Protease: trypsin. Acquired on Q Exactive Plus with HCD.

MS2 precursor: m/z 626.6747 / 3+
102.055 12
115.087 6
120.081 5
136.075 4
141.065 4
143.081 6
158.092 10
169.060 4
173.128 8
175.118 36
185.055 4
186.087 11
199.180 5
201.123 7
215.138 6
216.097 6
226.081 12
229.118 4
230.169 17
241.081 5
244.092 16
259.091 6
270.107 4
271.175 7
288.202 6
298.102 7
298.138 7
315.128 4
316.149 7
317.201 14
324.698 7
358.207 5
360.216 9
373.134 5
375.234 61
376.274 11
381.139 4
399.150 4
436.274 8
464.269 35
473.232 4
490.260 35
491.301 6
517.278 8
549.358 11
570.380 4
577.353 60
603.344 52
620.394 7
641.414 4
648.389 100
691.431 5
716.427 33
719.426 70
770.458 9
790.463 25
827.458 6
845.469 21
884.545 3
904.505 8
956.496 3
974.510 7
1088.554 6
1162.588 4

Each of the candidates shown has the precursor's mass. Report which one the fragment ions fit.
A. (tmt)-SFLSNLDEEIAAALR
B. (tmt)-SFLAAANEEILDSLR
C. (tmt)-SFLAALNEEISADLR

Option B. Compare the matched b and y ions: 5 for A, 17 for B and 7 for C.

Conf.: high
Fragment matches: 102.055 -> E immonium; 115.087 -> internal AA-CO; 120.081 -> F immonium; 143.081 -> internal AA; 158.092 -> y1-NH3; 173.128 -> internal SL-CO; 175.118 -> y1; 186.087 -> internal AN; 201.123 -> internal SL; 216.097 -> internal NE-CO; 226.081 -> internal NE-H2O; 229.118 -> internal LD; 230.169 -> cleaved tag; 241.081 -> internal EE-H2O; 244.092 -> internal NE; 259.091 -> internal EE; 271.175 -> y2-NH3; 288.202 -> y2; 298.138 -> internal LDS-H2O; 315.128 -> internal ANE; 316.149 -> internal LDS; 317.201 -> b1; 358.207 -> y3-NH3; 373.134 -> internal NEE; 375.234 -> y3; 436.274 -> a2; 464.269 -> b2; 473.232 -> y4-NH3; 490.260 -> y4; 549.358 -> a3; 577.353 -> b3; 603.344 -> y5; 620.394 -> a4; 648.389 -> b4; 691.431 -> a5; 716.427 -> y6; 719.426 -> b5; 790.463 -> b6; 827.458 -> y7-H2O; 845.469 -> y7; 904.505 -> b7; 956.496 -> y8-H2O; 974.510 -> y8; 1088.554 -> y9; 1162.588 -> b9